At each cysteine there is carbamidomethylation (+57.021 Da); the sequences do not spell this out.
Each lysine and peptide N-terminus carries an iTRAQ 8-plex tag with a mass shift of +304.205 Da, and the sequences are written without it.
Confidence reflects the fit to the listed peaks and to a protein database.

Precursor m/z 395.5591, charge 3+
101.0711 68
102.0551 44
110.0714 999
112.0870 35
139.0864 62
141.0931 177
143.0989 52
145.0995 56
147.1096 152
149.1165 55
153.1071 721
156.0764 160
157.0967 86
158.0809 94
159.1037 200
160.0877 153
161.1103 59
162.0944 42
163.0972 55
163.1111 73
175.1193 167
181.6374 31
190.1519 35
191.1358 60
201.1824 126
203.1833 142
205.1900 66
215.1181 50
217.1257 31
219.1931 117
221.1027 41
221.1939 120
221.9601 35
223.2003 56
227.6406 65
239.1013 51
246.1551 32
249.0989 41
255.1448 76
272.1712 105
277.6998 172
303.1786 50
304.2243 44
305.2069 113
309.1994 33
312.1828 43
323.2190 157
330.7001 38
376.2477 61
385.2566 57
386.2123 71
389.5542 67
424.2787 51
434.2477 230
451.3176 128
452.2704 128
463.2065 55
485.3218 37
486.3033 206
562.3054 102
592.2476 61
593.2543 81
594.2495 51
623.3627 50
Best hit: EQHTLPR
Certainty: 0.99
Alternative assignments: nothing close
Mods: only the fixed ones; Explained intensity: 33%; Backbone bonds with an ion: 6 of 6; Neutral mass: 1183.655 Da; Peptide ends: one end was not made by the enzyme
Matched peaks: 101.0711 = Q immonium | 102.0551 = E immonium | 110.0714 = H immonium | 112.0870 = R-NH3 immonium | 175.1193 = y1 | 255.1448 = y2-NH3 | 272.1712 = y2 | 303.1786 = y5-H2O 2+ | 312.1828 = y5 2+ | 385.2566 = y3 | 389.5542 = precursor-H2O 3+ | 434.2477 = b1 | 486.3033 = y4 | 562.3054 = b2 | 623.3627 = y5

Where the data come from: The sample was taken from Penaeus vannamei. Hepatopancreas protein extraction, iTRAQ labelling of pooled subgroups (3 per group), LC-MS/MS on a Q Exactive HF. For digestion, trypsin was used. Measurements were performed with Q Exactive HF as the instrument.